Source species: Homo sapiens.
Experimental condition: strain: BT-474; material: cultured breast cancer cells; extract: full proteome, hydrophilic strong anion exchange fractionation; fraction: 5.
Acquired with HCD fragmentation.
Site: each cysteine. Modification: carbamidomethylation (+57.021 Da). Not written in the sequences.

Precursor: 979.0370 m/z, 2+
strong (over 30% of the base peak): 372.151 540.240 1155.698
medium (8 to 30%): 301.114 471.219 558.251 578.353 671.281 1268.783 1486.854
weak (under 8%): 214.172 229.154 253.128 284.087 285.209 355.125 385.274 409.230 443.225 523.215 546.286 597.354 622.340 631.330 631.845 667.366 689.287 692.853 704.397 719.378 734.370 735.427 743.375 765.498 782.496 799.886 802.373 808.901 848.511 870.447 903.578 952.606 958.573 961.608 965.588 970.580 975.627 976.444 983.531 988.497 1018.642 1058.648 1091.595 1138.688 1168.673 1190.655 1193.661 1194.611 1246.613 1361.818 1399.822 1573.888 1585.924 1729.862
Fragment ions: 1155.698 y10+, 540.240 b5-H2O+, 372.151 b3+, 471.219 b4+, 671.281 b6-H2O+, 578.353 y10++, 558.251 b5+, 1486.854 y13+, 301.114 b2+, 1268.783 y11+, 1399.822 y12+, 1058.648 y9+, 355.125 b3-NH3+, 689.287 b6+, 802.373 b7+, 735.427 y6+, 1585.924 y14+, 622.340 y5+, 848.511 y7+, 409.230 y3+, 443.225 a4+, 253.128 y2+, 284.087 b2-NH3+
Candidates, best first:
- (carb)-QEAVSMIPPLLLNVRPH, 0.99
Mods: carbamylation on the N-terminus
Molecular formula: C87H145N25O24S
Monoisotopic mass: 1956.0615 Da
Error: -1.0 ppm
Bonds covered: 12 of 16
From protein: RNA cytosine C(5)-methyltransferase NSUN2 (NSUN2, Q08J23)
Location: 161-177
Species: Homo sapiens
Order taken from the database: Q1-E2, P9-L10, N13-V14, P16-H17